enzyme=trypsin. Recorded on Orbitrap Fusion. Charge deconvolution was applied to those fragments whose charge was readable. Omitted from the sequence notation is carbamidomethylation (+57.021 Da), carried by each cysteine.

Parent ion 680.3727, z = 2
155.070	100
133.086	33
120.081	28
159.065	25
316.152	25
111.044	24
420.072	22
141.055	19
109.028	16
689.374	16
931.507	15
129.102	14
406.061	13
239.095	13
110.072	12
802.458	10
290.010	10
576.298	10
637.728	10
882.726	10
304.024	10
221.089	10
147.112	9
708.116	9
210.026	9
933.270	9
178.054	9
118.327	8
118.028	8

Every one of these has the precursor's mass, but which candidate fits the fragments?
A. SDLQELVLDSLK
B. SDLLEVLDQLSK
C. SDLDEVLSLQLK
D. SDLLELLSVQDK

Option: D; peptide: SDLLELLSVQDK. Ion matches (b and y): 2 for A, 4 for B, 2 for C and 6 for D.

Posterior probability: 0.99
Fragment assignments: 316.152 -> b3, 689.374 -> y6, 931.507 -> y8, 129.102 -> y1-H2O, 802.458 -> y7, 576.298 -> y5, 147.112 -> y1